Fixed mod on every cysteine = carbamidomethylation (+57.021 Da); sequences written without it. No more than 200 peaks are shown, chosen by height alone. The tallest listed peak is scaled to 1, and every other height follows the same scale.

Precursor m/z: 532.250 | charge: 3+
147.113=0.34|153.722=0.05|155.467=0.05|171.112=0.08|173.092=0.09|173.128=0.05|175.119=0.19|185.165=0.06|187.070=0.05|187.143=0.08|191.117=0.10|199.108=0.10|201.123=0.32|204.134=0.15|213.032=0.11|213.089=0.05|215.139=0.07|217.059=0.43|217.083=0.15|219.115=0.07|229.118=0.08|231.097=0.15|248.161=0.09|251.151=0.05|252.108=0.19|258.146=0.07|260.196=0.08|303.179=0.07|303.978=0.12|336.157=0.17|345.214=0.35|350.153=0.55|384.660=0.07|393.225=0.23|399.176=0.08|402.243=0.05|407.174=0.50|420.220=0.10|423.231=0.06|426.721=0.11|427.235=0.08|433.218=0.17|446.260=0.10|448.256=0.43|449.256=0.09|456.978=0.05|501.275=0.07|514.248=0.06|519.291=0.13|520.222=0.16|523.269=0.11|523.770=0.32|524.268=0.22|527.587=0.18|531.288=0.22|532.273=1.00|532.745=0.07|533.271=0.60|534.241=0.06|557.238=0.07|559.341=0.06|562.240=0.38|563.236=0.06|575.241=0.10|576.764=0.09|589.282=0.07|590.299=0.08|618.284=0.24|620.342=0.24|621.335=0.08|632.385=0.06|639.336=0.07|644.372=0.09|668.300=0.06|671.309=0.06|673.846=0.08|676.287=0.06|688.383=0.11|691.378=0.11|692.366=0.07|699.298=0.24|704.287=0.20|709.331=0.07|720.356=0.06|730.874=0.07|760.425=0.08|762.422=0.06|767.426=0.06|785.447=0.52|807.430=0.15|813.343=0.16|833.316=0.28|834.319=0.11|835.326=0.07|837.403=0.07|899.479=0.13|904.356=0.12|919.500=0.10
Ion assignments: 147.113 y1 +K, 204.134 y2 +G, 448.256 y4 +PF, 519.291 y5 +A, 620.342 y6 +T, 691.378 y7 +A, 762.422 y8 +A, 575.241 b5, 704.287 b6 +E, 833.316 b7 +E, 904.356 b8 +A, 557.238 b5-H2O, 676.287 a6, 449.256 y4 isotope, 834.319 b7 isotope, 835.326 b7 2nd isotope
Call: DRDSTEEAATAPFGK
ID confidence: 0.99
Other possibilities: nothing close
PTMs: none
Elemental formula: C66H103N19O27
Bonds covered: 9 of 14
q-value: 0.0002
From protein: RAB3 GTPase activating non-catalytic protein subunit 2 (RAB3GAP2, A0AAA9T768)
Location: 1237-1251
Species: Bos taurus
Residues whose order the peaks leave open: D1-T5, P12-F13

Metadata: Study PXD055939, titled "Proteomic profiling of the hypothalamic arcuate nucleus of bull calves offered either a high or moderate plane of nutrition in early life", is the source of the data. The sample comes from Bos taurus. The sample: material: hypothalamic arcuate nucleus. The enzyme used for digestion was trypsin. Recorded with HCD fragmentation (instrument: Q Exactive HF).